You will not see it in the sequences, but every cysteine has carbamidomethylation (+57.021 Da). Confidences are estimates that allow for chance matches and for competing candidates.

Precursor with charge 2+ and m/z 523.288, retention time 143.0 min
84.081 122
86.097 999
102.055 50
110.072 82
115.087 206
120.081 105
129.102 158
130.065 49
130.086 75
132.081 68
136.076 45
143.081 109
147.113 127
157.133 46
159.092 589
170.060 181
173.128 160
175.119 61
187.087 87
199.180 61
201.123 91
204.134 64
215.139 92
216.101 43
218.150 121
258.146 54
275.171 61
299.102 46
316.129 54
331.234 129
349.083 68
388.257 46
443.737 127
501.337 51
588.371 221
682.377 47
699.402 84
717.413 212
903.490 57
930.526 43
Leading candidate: AAWESGILAK [99%]
Modifications: none
Molecular formula: C48H76N12O14
Calculated mass: 1044.5604 Da
Intensity explained: 70%
Order taken from the database: G6-I7
Annotated peaks: 84.081 (immonium K-NH3); 86.097 (immonium L/I); 102.055 (immonium E); 115.087 (a2); 129.102 (y1-H2O); 130.086 (y1-NH3); 143.081 (b2); 147.113 (y1); 159.092 (immonium W); 201.123 (y2-NH3); 218.150 (y2); 316.129 (int(WE)); 331.234 (y3); 443.737 (y8-NH3++); 501.337 (y5); 588.371 (y6); 699.402 (y7-H2O); 717.413 (y7); 903.490 (y8)
Another precursor seems to contribute: ISGGLEVLAGK (2+), giving 204.134 (y2); 258.146 (b3); 275.171 (y3); 388.257 (y4); 930.526 (y10)

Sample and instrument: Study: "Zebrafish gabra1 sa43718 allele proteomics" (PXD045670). Sample source (organism): Danio rerio. TCA precipitation, PreOmics iST tryptic digestion, C18 nanoLC (180 min gradient), Q Exactive Plus DDA top10 positive mode, label-free spectral counts. Sample details: material: whole brain homogenate. The enzyme used for digestion was trypsin.